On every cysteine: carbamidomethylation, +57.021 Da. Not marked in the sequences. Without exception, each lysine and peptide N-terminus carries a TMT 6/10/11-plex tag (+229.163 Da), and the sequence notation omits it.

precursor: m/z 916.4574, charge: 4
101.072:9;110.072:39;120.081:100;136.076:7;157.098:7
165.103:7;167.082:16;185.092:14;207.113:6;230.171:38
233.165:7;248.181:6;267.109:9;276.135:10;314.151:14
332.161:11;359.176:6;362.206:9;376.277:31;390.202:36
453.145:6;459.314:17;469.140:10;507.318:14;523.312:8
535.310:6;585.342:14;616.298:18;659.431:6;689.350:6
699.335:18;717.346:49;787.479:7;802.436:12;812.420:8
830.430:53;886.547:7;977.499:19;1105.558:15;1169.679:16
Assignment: CPETLFQPSFIGM[Oxidation]ESAGIHETTYNSIMK
Assignment confidence: tentative, 55%
Runners-up: CPETLFQPSFIGMESAGIHETTYNSIM[Oxidation]K - speculative, 30%
The site of the modification is ambiguous.
Neutral mass: 3661.800 Da
Ion assignments for the leading candidate:
101.072:9 (Q immonium);110.072:39 (H immonium);120.081:100 (F immonium);136.076:7 (Y immonium);157.098:7 (int PS-CO)
165.103:7 (unassigned);167.082:16 (int PS-H2O);185.092:14 (int PS);207.113:6 (unassigned);230.171:38 (tag ion)
233.165:7 (unassigned);248.181:6 (unassigned);267.109:9 (int HE);276.135:10 (int FQ);314.151:14 (int PSF-H2O)
332.161:11 (int PSF);359.176:6 (unassigned);362.206:9 (a1);376.277:31 (y1);390.202:36 (b1)
453.145:6 (unassigned);459.314:17 (unassigned);469.140:10 (unassigned);507.318:14 (y2);523.312:8 (unassigned)
535.310:6 (unassigned);585.342:14 (unassigned);616.298:18 (b3);659.431:6 (unassigned);689.350:6 (a4)
699.335:18 (b4-H2O);717.346:49 (b4);787.479:7 (unassigned);802.436:12 (a5);812.420:8 (b5-H2O)
830.430:53 (b5);886.547:7 (unassigned);977.499:19 (b6);1105.558:15 (b7);1169.679:16 (unassigned)

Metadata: The sample was prepared from Mus musculus. Conditions of this sample: material: skeletal muscle. Cleavage enzyme: trypsin. MS used: Q Exactive HF.